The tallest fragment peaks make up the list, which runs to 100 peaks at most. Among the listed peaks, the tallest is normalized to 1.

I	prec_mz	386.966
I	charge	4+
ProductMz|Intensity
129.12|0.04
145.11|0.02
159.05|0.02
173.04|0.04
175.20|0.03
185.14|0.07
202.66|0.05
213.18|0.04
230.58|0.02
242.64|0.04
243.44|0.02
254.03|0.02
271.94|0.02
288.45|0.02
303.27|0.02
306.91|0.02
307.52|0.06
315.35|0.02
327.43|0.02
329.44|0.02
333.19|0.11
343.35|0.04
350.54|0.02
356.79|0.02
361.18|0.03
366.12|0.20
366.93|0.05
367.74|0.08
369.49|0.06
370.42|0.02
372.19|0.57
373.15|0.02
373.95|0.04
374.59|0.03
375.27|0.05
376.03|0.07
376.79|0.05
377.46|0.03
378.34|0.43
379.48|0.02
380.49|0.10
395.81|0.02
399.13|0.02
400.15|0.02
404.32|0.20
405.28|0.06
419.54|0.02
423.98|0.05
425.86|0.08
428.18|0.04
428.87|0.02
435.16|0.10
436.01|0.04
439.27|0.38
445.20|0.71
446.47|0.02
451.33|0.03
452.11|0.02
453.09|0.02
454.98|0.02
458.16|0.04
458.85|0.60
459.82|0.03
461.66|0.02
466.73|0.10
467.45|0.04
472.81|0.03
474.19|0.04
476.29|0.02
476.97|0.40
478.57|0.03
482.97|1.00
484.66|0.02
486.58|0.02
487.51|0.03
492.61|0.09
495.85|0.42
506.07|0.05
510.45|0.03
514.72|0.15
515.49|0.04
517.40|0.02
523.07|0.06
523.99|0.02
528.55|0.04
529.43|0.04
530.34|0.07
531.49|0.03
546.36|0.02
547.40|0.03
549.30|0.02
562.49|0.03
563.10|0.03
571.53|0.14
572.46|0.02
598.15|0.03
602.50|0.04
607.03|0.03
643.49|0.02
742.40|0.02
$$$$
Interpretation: VIRDEEKGTIAWK
Probability correct: 0.99
Theoretical neutral mass: 1543.8358 Da | Matched intensity: 36% | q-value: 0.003 | Precursor neutral mass: 1543.835 Da
Ion assignments:
b2: 213.18
y2: 333.19
b6++: 372.19
y3: 404.32
y3 M+1: 405.28
y11+++: 445.20
y8++: 466.73
y12+++: 482.97
b9++: 514.72
b10++: 571.53

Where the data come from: The study covers Bathymodiolus thermophilus and Bathymodiolus azoricus. Conditions of this sample: material: gill tissue. Proteins were proteolysed with trypsin. Fragment tolerance: 0.5 m/z.